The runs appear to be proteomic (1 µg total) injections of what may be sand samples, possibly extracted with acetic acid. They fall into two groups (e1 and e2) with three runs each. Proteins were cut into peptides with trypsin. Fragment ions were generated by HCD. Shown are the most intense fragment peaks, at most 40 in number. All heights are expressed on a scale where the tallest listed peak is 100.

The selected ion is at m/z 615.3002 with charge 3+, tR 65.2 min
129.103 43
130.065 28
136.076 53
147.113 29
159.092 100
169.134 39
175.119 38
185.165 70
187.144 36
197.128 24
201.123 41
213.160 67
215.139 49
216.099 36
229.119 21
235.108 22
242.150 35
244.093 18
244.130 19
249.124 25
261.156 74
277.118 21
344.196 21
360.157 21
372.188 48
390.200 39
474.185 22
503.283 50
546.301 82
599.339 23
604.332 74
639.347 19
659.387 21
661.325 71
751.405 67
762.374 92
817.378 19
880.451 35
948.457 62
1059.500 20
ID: VLMTEQDFEFTLENK
Assignment confidence: 0.99
Elemental formula: C82H126N18O28S
Calculated mass: 1842.8710 Da
Share of listed intensity explained: 39%
Cleavages seen: 9 of 14
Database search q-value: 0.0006
Termini: one end was not made by the enzyme
Order not shown by the fragments: V1-L2, M3-D7
Annotation: y1 147.113, y2 261.156, y3 390.200, y4 503.283, y5 604.332, y6 751.405, y7 880.451, b2 213.160, b7 817.378, y1-H2O 129.103, y2-NH3 244.130, y3-H2O 372.188, a2 185.165, int(TEQD) 474.185